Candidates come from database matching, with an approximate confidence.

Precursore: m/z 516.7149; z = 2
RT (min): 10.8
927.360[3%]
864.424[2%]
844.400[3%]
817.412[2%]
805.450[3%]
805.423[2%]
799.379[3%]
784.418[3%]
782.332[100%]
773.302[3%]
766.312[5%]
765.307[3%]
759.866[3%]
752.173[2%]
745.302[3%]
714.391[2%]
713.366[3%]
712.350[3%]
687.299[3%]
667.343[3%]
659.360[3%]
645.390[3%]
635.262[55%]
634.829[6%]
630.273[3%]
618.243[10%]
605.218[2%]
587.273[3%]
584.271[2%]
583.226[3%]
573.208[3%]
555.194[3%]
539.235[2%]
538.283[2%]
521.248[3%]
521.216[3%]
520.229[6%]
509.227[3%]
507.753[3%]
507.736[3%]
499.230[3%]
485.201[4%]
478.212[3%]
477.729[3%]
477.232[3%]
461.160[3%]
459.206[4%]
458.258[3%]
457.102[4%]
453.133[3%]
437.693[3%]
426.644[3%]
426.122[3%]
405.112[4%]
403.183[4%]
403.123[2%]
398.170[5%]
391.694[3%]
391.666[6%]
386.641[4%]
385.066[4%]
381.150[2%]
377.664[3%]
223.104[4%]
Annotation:
y(5) 520.23
y(6) 635.26
y(7) 782.33
y(7)++ 391.67
b(3) 398.17
y(6)-NH3 618.24
y(7)-NH3 765.31
a(2) 223.10
Best match: SYFDGDNSK 85%
Modifications: none
Molecular formula: C44H61N11O18
Monoisotopic mass: 1031.4196 Da
Backbone bonds with an ion: 3 of 8
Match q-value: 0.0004
Source protein: chitinase (DAPK24_050700, A0AAV5RBX2)
Protein positions: 173-181
Order not fixed by the main ion series: S1-Y2, G5-K9

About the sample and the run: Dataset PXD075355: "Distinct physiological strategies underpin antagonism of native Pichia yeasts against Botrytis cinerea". Species in the dataset: Pichia kudriavzevii and Pichia kluyveri. Sample details: material: cells from culture; treatment: mono-culture. The digesting enzyme was trypsin. The peptides were measured on timsTOF Pro.